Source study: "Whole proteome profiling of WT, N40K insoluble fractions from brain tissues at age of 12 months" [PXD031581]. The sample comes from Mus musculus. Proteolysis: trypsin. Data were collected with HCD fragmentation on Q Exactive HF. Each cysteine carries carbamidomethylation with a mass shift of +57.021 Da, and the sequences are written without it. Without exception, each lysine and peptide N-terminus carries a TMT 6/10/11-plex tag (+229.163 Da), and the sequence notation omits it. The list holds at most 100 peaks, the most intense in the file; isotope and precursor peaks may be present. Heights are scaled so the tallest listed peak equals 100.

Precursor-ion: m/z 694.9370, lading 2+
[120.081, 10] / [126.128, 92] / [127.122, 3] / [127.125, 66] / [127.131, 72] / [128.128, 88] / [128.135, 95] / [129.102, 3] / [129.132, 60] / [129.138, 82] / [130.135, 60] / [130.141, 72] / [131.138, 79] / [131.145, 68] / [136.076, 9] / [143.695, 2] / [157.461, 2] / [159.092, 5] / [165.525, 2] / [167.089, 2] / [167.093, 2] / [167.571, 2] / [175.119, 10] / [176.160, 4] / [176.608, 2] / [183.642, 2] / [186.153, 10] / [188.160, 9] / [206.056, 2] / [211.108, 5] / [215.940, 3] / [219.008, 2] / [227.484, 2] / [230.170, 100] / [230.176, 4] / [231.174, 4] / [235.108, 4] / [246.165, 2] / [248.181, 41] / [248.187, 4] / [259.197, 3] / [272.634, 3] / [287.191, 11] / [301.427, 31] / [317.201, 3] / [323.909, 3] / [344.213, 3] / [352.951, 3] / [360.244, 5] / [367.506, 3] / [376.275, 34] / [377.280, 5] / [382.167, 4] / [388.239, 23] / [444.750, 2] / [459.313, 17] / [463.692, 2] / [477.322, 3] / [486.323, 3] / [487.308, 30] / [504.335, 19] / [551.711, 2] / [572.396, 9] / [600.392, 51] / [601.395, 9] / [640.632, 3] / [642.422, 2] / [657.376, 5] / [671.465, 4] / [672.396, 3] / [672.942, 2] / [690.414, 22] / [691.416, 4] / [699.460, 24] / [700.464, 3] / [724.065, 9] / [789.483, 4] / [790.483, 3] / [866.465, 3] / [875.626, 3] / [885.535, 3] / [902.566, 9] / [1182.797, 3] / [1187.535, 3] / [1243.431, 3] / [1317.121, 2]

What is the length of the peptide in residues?
8 residues long.

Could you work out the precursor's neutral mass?
In daltons, 1387.859, from (m/z − 1.00728) × 2.

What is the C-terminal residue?
The residue is lysine (K).

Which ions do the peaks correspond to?
y1: 376.28
y2: 504.34
y3: 690.41
y4: 789.48
y5: 902.57
b1: 287.19
b2: 388.24
b3: 487.31
b4: 600.39
b5: 699.46
b6: 885.54
y2-H2O: 486.32
a1: 259.20
a2: 360.24
a3: 459.31
a4: 572.40
a5: 671.47
immonium W: 159.09
tag ion: 230.17
tag reporter: 126.13
tag reporter: 127.12
tag reporter: 127.13
tag reporter: 127.13
tag reporter: 128.13
tag reporter: 128.14
tag reporter: 129.13
tag reporter: 129.14
tag reporter: 130.14
tag reporter: 130.14
tag reporter: 131.14
tag reporter: 131.15
tag ion M+1: 231.17
y1 M+1: 377.28
b4 M+1: 601.40
y3 M+1: 691.42
b5 M+1: 700.46
y4 M+1: 790.48

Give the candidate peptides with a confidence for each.
GTVLVWQK
Probability: 99%
Competing matches: none found